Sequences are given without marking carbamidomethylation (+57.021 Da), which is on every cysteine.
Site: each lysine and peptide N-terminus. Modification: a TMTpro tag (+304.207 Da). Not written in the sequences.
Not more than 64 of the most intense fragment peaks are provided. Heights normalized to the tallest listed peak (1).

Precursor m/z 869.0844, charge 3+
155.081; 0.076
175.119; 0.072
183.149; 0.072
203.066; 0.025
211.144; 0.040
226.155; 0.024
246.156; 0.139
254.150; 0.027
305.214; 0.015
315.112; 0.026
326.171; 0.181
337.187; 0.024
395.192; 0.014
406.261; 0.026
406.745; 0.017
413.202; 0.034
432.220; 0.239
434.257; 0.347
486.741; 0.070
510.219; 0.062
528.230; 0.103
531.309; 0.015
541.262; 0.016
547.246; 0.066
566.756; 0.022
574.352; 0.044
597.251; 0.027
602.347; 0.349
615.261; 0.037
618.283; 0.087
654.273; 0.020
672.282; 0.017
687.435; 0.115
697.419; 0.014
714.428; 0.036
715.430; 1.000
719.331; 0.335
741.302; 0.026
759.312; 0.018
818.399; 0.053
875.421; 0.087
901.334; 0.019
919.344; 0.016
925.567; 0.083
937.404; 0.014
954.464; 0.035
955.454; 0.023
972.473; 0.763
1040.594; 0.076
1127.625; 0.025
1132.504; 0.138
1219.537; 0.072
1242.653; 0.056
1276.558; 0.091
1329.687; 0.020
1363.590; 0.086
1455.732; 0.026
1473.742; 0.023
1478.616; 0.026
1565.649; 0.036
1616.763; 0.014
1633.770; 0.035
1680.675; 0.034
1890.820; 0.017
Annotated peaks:
715.430 b4
972.473 y10
602.347 b3
434.257 b1
719.331 y7
432.220 y4
326.171 int(PLD)
246.156 y2
1132.504 y11
687.435 a4
528.230 int(PLDSD)
1276.558 y13
875.421 y9
618.283 y6
1363.590 y14
925.567 b6
1040.594 b7
155.081 int(PG)
175.119 y1
183.149 int(LP-CO)
1219.537 y12
486.741 y10++
547.246 y5
1242.653 b9
818.399 y8
574.352 a3
211.144 int(LP)
615.261 int(PLDSDS)
1565.649 y16
954.464 y10-H2O
1633.770 b13
413.202 int(PLDS)
1680.675 y17
254.150 int(PGV)
406.261 a1
315.112 int(CPG)
1478.616 y15
1455.732 b12-H2O
1127.625 b8
203.066 int(DS)
1473.742 b12
955.454 y10-NH3
566.756 y11++
1329.687 b10
1890.820 y19
541.262 int(PGVTAN(+0.98))
531.309 b2
305.214 intact tag
937.404 y19-NH3++
697.419 b4-H2O
Shortlist:
* EPALPLDSDSGSCPGVTAN(+0.98)GEAR: 99%
PTMs: deamidation on N19; Error: +0.6 ppm; Matched intensity: 94%; Cleavages seen: 20 of 22; Taxon: Mus musculus; Stretches of unproven order: P5-L6, G20-E21

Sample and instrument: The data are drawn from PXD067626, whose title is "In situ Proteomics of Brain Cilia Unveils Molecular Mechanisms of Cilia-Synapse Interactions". The sample material stems from Mus musculus. Recorded for this sample: extract: streptavidin-enriched biotinylated proteins; fraction: fraction 1. Protease used: trypsin. Peptides were fragmented with HCD.